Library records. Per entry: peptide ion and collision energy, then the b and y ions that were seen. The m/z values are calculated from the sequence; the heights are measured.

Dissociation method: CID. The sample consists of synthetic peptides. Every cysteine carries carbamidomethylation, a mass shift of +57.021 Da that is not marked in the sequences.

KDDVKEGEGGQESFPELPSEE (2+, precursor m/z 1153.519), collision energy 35
[359.156,5] [b3],[364.135,1] [y3],[458.225,2] [b4],[461.188,74] [y4],[508.238,1] [b10²⁺],[572.267,1] [b11²⁺],
[574.272,26] [y5],[586.320,8] [b5],[680.305,1] [b13²⁺],[703.314,1] [y6],[715.362,5] [b6],[753.839,1] [b14²⁺],
[772.384,3] [b7],[800.367,88] [y7],[802.365,6] [b15²⁺],[866.887,3] [b16²⁺],[901.426,20] [b8],[923.429,35] [b17²⁺],
[947.436,17] [y8],[958.448,6] [b9],[971.955,8] [b18²⁺],[974.445,3] [y18²⁺],[1015.469,13] [b10],[1015.471,13] [b19²⁺],
[1031.958,3] [y19²⁺],[1034.468,8] [y9],[1079.992,46] [b20²⁺],[1089.471,7] [y20²⁺],[1143.528,4] [b11],[1163.510,1] [y10],
[1272.570,21] [b12],[1291.569,1] [y11],[1348.590,3] [y12],[1359.602,13] [b13],[1405.612,9] [y13],[1506.671,100] [b14],
[1534.654,1] [y14],[1591.676,8] [y15],[1603.724,4] [b15],[1720.718,3] [y16],[1732.766,20] [b16],[1845.850,68] [b17],
[1848.813,7] [y17],[1947.882,14] [y18]

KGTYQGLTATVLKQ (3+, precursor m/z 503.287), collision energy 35
[147.076,4] [y1],[186.124,1] [b2],[225.621,1] [b4²⁺],[244.166,1] [y4²⁺],[275.171,6] [y2],[287.171,1] [b3],
[289.650,1] [b5²⁺],[294.689,3] [y5²⁺],[318.161,1] [b6²⁺],[330.208,3] [y6²⁺],[374.703,8] [b7²⁺],[380.732,4] [y7²⁺],
[388.255,24] [y3],[425.227,7] [b8²⁺],[437.274,1] [y8²⁺],[450.235,1] [b4],[460.745,9] [b9²⁺],[465.785,1] [y9²⁺],
[487.324,11] [y4],[511.269,4] [b10²⁺],[529.814,1] [y10²⁺],[560.803,14] [b11²⁺],[578.293,1] [b5],[588.372,15] [y5],
[617.346,12] [b12²⁺],[635.315,4] [b6],[659.409,3] [y6],[681.393,100] [b13²⁺],[690.380,1] [y13²⁺],[748.399,8] [b7],
[760.456,3] [y7],[849.446,4] [b8],[873.540,1] [y8],[920.484,2] [b9],[930.562,1] [y9],[1021.531,1] [b10],
[1120.600,3] [b11],[1233.684,9] [b12]

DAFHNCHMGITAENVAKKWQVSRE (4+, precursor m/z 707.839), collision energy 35
[236.103,1] [b4²⁺],[293.124,1] [b5²⁺],[304.162,2] [y2],[334.140,2] [b3],[338.462,1] [b8³⁺],[354.201,1] [y8³⁺],
[357.469,2] [b9³⁺],[373.140,2] [b6²⁺],[391.194,4] [y3],[395.164,2] [b10³⁺],[402.704,2] [y6²⁺],[410.903,2] [y10³⁺],
[428.846,4] [b11³⁺],[441.669,29] [b7²⁺],[448.918,3] [y11³⁺],[466.751,4] [y7²⁺],[471.199,8] [b4],[490.262,11] [y4],
[491.932,8] [y12³⁺],[495.540,3] [b13³⁺],[507.189,22] [b8²⁺],[515.611,4] [y13³⁺],[530.799,6] [y8²⁺],[533.554,3] [b14³⁺],
[535.700,35] [b9²⁺],[549.293,9] [y14³⁺],[566.317,12] [y9²⁺],[585.242,13] [b5],[586.988,2] [y15³⁺],[590.256,3] [b16³⁺],
[592.242,17] [b10²⁺],[605.995,8] [y16³⁺],[618.321,16] [y5],[642.766,14] [b11²⁺],[649.675,21] [y17³⁺],[672.873,30] [y11²⁺],
[675.652,27] [b18³⁺],[678.285,10] [b12²⁺],[695.362,13] [y18³⁺],[737.394,23] [y12²⁺],[737.679,23] [b19³⁺],[742.806,12] [b13²⁺],
[745.272,10] [b6],[772.913,27] [y13²⁺],[786.720,33] [y20³⁺],[799.827,26] [b14²⁺],[804.400,48] [y6],[813.388,5] [b21³⁺],
[823.436,89] [y14²⁺],[832.406,56] [y21³⁺],[842.399,8] [b22³⁺],[849.362,18] [b15²⁺],[879.979,21] [y15²⁺],[881.429,20] [y22³⁺],
[882.331,36] [b7],[884.880,18] [b16²⁺],[894.432,8] [b23³⁺],[905.108,5] [y23³⁺],[908.489,100] [y16²⁺],[932.495,24] [y7],
[948.928,6] [b17²⁺],[974.009,33] [y17²⁺],[1012.975,5] [b18²⁺],[1013.372,8] [b8],[1042.539,4] [y18²⁺],[1060.590,7] [y8],
[1070.393,3] [b9],[1122.554,2] [y19²⁺],[1131.627,6] [y9],[1179.576,3] [y20²⁺],[1183.477,2] [b10],[1219.578,1] [b21²⁺],
[1230.695,1] [y10],[1284.525,1] [b11],[1321.639,1] [y22²⁺],[1344.738,1] [y11],[1355.562,1] [b12],[1357.158,1] [y23²⁺],
[1473.781,1] [y12],[1484.604,1] [b13],[1645.866,1] [y14],[1758.950,1] [y15]

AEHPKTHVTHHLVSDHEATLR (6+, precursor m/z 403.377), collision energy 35
[169.577,2] [b3²⁺],[175.119,17] [y1],[195.129,3] [y3²⁺],[201.087,7] [b2],[218.103,1] [b4²⁺],[222.119,1] [b6³⁺],
[230.648,2] [y4²⁺],[267.805,7] [b7³⁺],[281.144,2] [y7³⁺],[282.150,6] [b5²⁺],[288.203,9] [y2],[295.169,4] [y5²⁺],
[300.828,18] [b8³⁺],[310.154,1] [y8³⁺],[332.674,3] [b6²⁺],[334.510,4] [b9³⁺],[338.146,26] [b3],[343.177,10] [y9³⁺],
[363.698,21] [y6²⁺],[380.197,24] [b10³⁺],[380.872,22] [y10³⁺],[389.251,53] [y3],[401.204,1] [b7²⁺],[421.212,14] [y7²⁺],
[425.883,46] [b11³⁺],[426.558,77] [y11³⁺],[435.199,15] [b4],[450.738,45] [b8²⁺],[460.288,51] [y4],[464.728,94] [y8²⁺],
[472.244,59] [y12³⁺],[496.600,8] [b13³⁺],[501.262,10] [b9²⁺],[505.927,63] [y13³⁺],[514.262,100] [y9²⁺],[525.611,9] [b14³⁺],
[538.950,20] [y14³⁺],[563.294,4] [b5],[569.791,42] [b10²⁺],[570.804,25] [y10²⁺],[584.636,2] [y15³⁺],[589.330,15] [y5],
[609.640,4] [b16³⁺],[618.319,3] [y16³⁺],[638.321,7] [b11²⁺],[639.333,8] [y11²⁺],[652.654,1] [b17³⁺],[664.341,1] [b6],
[693.368,1] [y18³⁺],[707.863,1] [y12²⁺],[710.016,1] [b19³⁺],[726.389,1] [y6],[758.387,1] [y13²⁺],[787.913,1] [b14²⁺],
[801.400,5] [b7],[841.416,1] [y7],[845.426,1] [b15²⁺],[900.469,1] [b8],[928.448,1] [y8],[1027.517,1] [y9]

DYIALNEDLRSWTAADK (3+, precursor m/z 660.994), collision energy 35
[253.134,1] [y5²⁺],[262.140,1] [y2],[279.098,17] [b2],[333.177,1] [y3],[346.174,2] [y6²⁺],[392.182,12] [b3],
[404.214,1] [y4],[463.219,6] [b4],[467.741,1] [y8²⁺],[505.262,4] [y5],[524.283,3] [y9²⁺],[576.303,5] [b5],
[581.796,1] [y10²⁺],[602.304,3] [b10²⁺],[645.820,2] [b11²⁺],[646.318,5] [y11²⁺],[690.346,1] [b6],[691.341,1] [y6],
[703.339,12] [y12²⁺],[738.859,2] [b12²⁺],[759.881,28] [y13²⁺],[778.373,2] [y7],[789.383,1] [b13²⁺],[795.400,100] [y14²⁺],
[819.388,1] [b7],[824.902,1] [b14²⁺],[851.942,69] [y15²⁺],[860.420,1] [b15²⁺],[917.934,1] [b16²⁺],[934.415,2] [b8],
[934.474,2] [y8],[1047.499,1] [b9],[1047.558,1] [y9],[1203.600,1] [b10],[1290.632,1] [b11],[1291.628,1] [y11],
[1476.712,1] [b12]

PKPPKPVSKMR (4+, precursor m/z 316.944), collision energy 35
[113.581,1] [b2²⁺],[145.423,1] [y3³⁺],[153.583,4] [y2²⁺],[174.434,1] [y4³⁺],[175.119,9] [y1],[183.457,3] [b5³⁺],
[210.634,1] [b4²⁺],[217.631,2] [y3²⁺],[226.155,21] [b2],[239.807,38] [y6³⁺],[248.830,1] [b7³⁺],[261.147,5] [y4²⁺],
[274.681,53] [b5²⁺],[277.841,3] [b8³⁺],[282.506,1] [y7³⁺],[306.159,33] [y2],[310.681,1] [y5²⁺],[320.539,3] [b9³⁺],
[323.208,20] [b3],[347.208,87] [y9³⁺],[359.207,100] [y6²⁺],[364.220,7] [b10³⁺],[372.742,8] [b7²⁺],[389.906,46] [y10³⁺],
[416.258,6] [b8²⁺],[420.261,1] [b4],[423.255,3] [y7²⁺],[434.254,7] [y3],[471.781,14] [y8²⁺],[480.305,1] [b9²⁺],
[520.308,11] [y9²⁺],[521.286,27] [y4],[548.355,1] [b5],[584.355,1] [y10²⁺],[620.355,2] [y5],[645.408,1] [b6],
[717.408,1] [y6],[744.477,1] [b7],[845.503,1] [y7]

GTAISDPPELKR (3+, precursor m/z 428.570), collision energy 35
[152.111,1] [y2²⁺],[159.076,6] [b2],[175.119,7] [y1],[230.114,2] [b3],[273.174,9] [y4²⁺],[303.214,1] [y2],
[321.700,2] [y5²⁺],[343.198,8] [b4],[370.227,100] [y6²⁺],[416.298,10] [y3],[427.740,1] [y7²⁺],[430.230,1] [b5],
[471.256,21] [y8²⁺],[527.798,33] [y9²⁺],[545.257,10] [b6],[545.341,10] [y4],[555.295,3] [b11²⁺],[563.317,39] [y10²⁺],
[613.841,10] [y11²⁺],[642.309,1] [b7],[642.393,1] [y5],[739.362,1] [b8],[739.446,1] [y6]

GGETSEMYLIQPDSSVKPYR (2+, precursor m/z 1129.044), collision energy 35
[338.182,1] [y2],[345.140,1] [b4],[432.173,1] [b5],[435.235,11] [y3],[561.215,1] [b6],[563.330,6] [y4],
[645.346,1] [y11²⁺],[662.398,2] [y5],[692.256,2] [b7],[749.430,3] [y6],[783.420,2] [y13²⁺],[836.462,32] [y7],
[848.940,5] [y14²⁺],[855.319,6] [b8],[913.461,1] [y15²⁺],[951.489,8] [y8],[956.977,3] [y16²⁺],[960.456,1] [b18²⁺],
[968.403,15] [b9],[1007.501,7] [y17²⁺],[1041.988,1] [b19²⁺],[1048.542,100] [y9],[1072.022,1] [y18²⁺],[1081.487,18] [b10],
[1100.533,1] [y19²⁺],[1176.601,58] [y10],[1209.546,10] [b11],[1289.685,38] [y11],[1306.598,1] [b12],[1402.769,28] [y12],
[1421.625,2] [b13],[1508.657,1] [b14],[1565.832,14] [y13],[1595.689,1] [b15],[1694.758,2] [b16],[1696.873,4] [y14],
[1822.853,3] [b17],[1825.915,1] [y15],[1912.947,1] [y16],[1919.906,1] [b18]

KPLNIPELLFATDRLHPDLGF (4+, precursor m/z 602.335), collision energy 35
[223.108,1] [y2],[226.155,1] [b2],[227.145,2] [b4²⁺],[283.687,1] [b5²⁺],[318.843,1] [y8³⁺],[332.213,1] [b6²⁺],
[336.192,1] [y3],[339.239,1] [b3],[343.169,1] [y6²⁺],[357.186,1] [y9³⁺],[396.734,2] [b7²⁺],[414.547,1] [y11³⁺],
[451.219,1] [y4],[453.276,14] [b8²⁺],[453.282,14] [b4],[463.570,3] [y12³⁺],[477.761,1] [y8²⁺],[501.265,11] [y13³⁺],
[509.818,13] [b9²⁺],[535.275,1] [y9²⁺],[536.975,1] [b14³⁺],[538.959,4] [y14³⁺],[548.271,4] [y5],[566.366,24] [b5],
[574.670,1] [b15³⁺],[581.974,1] [y15³⁺],[583.353,5] [b10²⁺],[585.799,4] [y10²⁺],[614.325,34] [y16³⁺],[618.871,1] [b11²⁺],
[621.317,16] [y11²⁺],[652.019,2] [y17³⁺],[652.707,1] [b17³⁺],[663.419,1] [b6],[690.034,1] [y18³⁺],[691.049,2] [b18³⁺],
[694.852,47] [y12²⁺],[726.909,1] [b13²⁺],[727.728,1] [y19³⁺],[728.744,16] [b19³⁺],[747.751,100] [b20³⁺],[751.394,30] [y13²⁺],
[760.079,2] [y20³⁺],[792.461,7] [b7],[798.414,1] [y7],[804.959,1] [b14²⁺],[807.936,18] [y14²⁺],[861.501,1] [b15²⁺],
[872.457,9] [y15²⁺],[905.545,7] [b8],[920.983,22] [y16²⁺],[930.031,1] [b16²⁺],[954.516,1] [y8],[977.525,1] [y17²⁺],
[1018.630,2] [b9],[1069.542,1] [y9]

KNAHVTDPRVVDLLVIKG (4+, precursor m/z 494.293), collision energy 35
[151.085,1] [b4³⁺],[159.113,1] [y3²⁺],[184.108,1] [b5³⁺],[204.134,1] [y2],[208.647,1] [y4²⁺],[226.124,1] [b4²⁺],
[243.145,1] [b2],[256.133,1] [b7³⁺],[265.189,1] [y5²⁺],[275.658,2] [b5²⁺],[288.484,1] [b8³⁺],[314.182,1] [b3],
[317.218,5] [y3],[326.182,1] [b6²⁺],[340.518,1] [b9³⁺],[371.245,1] [y10³⁺],[373.540,1] [b10³⁺],[379.245,1] [y7²⁺],
[383.696,100] [b7²⁺],[403.596,1] [y11³⁺],[406.563,1] [b11³⁺],[416.287,14] [y4],[428.779,1] [y8²⁺],[432.222,1] [b8²⁺],
[441.938,2] [y12³⁺],[451.241,4] [b4],[478.313,1] [y9²⁺],[482.600,1] [b13³⁺],[508.643,1] [y14³⁺],[510.273,1] [b9²⁺],
[520.295,1] [b14³⁺],[529.371,1] [y5],[550.310,1] [b5],[553.318,1] [b15³⁺],[554.330,1] [y15³⁺],[556.364,1] [y10²⁺],
[559.807,1] [b10²⁺],[604.890,80] [y11²⁺],[609.341,1] [b11²⁺],[616.023,1] [y17³⁺],[633.711,1] [b17³⁺],[642.455,2] [y6],
[651.357,1] [b6],[662.403,1] [y12²⁺],[666.855,1] [b12²⁺],[712.927,2] [y13²⁺],[723.397,3] [b13²⁺],[757.482,1] [y7],
[762.461,1] [y14²⁺],[766.384,1] [b7],[779.939,4] [b14²⁺],[829.473,4] [b15²⁺],[856.550,1] [y8],[863.437,1] [b8],
[866.509,1] [y16²⁺],[886.015,1] [b16²⁺],[923.531,1] [y17²⁺],[955.619,1] [y9]

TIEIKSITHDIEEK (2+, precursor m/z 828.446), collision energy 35
[276.155,7] [y2],[344.182,27] [b3],[393.242,1] [b7²⁺],[405.198,4] [y3],[436.211,1] [y7²⁺],[457.266,12] [b4],
[512.295,2] [b9²⁺],[518.282,19] [y4],[536.269,4] [y9²⁺],[569.809,3] [b10²⁺],[585.361,6] [b5],[600.317,13] [y10²⁺],
[626.351,4] [b11²⁺],[633.309,14] [y5],[656.859,33] [y11²⁺],[672.393,10] [b6],[690.872,6] [b12²⁺],[721.380,20] [y12²⁺],
[755.393,27] [b13²⁺],[770.368,27] [y6],[777.922,4] [y13²⁺],[785.477,12] [b7],[871.416,38] [y7],[886.524,5] [b8],
[984.500,20] [y8],[1023.583,12] [b9],[1071.532,100] [y9],[1138.610,26] [b10],[1199.627,37] [y10],[1251.694,15] [b11],
[1312.711,9] [y11],[1380.737,25] [b12],[1441.753,7] [y12],[1509.780,4] [b13]

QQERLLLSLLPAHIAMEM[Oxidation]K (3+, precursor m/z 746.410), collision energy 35
[212.099,1] [y3²⁺],[257.124,1] [b2],[294.148,7] [y2],[313.138,1] [y5²⁺],[328.180,1] [b5²⁺],[384.722,2] [b6²⁺],
[386.167,1] [b3],[423.191,2] [y3],[438.209,11] [y7²⁺],[441.264,4] [b7²⁺],[484.780,15] [b8²⁺],[522.254,52] [y9²⁺],
[541.322,14] [b9²⁺],[542.268,4] [b4],[554.231,7] [y4],[578.796,10] [y10²⁺],[597.864,9] [b10²⁺],[625.268,15] [y5],
[646.390,6] [b11²⁺],[655.352,4] [b5],[735.396,4] [y13²⁺],[738.352,15] [y6],[750.438,4] [b13²⁺],[768.436,4] [b6],
[791.938,3] [y14²⁺],[806.980,10] [b14²⁺],[842.499,9] [b15²⁺],[848.480,2] [y15²⁺],[875.411,14] [y7],[881.520,6] [b7],
[908.019,6] [b16²⁺],[926.531,3] [y16²⁺],[946.448,6] [y8],[968.552,10] [b8],[972.540,25] [b17²⁺],[1043.501,100] [y9],
[1055.082,4] [y18²⁺],[1081.636,17] [b9],[1156.585,6] [y10],[1194.720,30] [b10],[1269.669,1] [y11],[1291.773,1] [b11],
[1356.701,1] [y12],[1362.810,2] [b12],[1469.786,1] [y13],[1499.869,1] [b13],[1852.055,1] [y16]

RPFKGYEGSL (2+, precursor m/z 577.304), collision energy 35
[219.134,4] [y2],[254.161,18] [b2],[276.155,2] [y3],[293.677,1] [b5²⁺],[375.208,2] [b6²⁺],[377.193,1] [y7²⁺],
[401.230,13] [b3],[405.198,6] [y4],[439.730,14] [b7²⁺],[468.240,9] [b8²⁺],[499.253,1] [y9²⁺],[511.756,33] [b9²⁺],
[529.325,19] [b4],[568.261,100] [y5],[586.346,5] [b5],[625.283,3] [y6],[749.409,16] [b6],[753.378,5] [y7],
[878.452,17] [b7],[900.446,5] [y8],[935.473,9] [b8],[997.499,8] [y9],[1022.505,2] [b9]

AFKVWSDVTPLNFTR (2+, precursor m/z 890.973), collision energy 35
[276.167,2] [y2],[347.208,6] [b3],[423.235,4] [y3],[446.276,36] [b4],[467.245,1] [b8²⁺],[474.269,1] [y8²⁺],
[531.783,1] [y9²⁺],[537.278,6] [y4],[566.295,1] [b10²⁺],[575.299,1] [y10²⁺],[632.355,23] [b5],[650.362,2] [y5],
[668.338,1] [y11²⁺],[679.859,1] [b12²⁺],[717.872,1] [y12²⁺],[719.388,12] [b6],[747.415,89] [y6],[781.920,41] [y13²⁺],
[803.917,1] [b14²⁺],[834.414,19] [b7],[848.462,61] [y7],[855.454,4] [y14²⁺],[933.483,25] [b8],[947.531,34] [y8],
[1034.531,41] [b9],[1062.558,29] [y9],[1131.583,3] [b10],[1149.590,65] [y10],[1244.667,3] [b11],[1335.669,100] [y11],
[1358.710,5] [b12],[1434.738,32] [y12],[1505.779,3] [b13],[1562.833,1] [y13],[1606.826,3] [b14],[1709.901,1] [y14]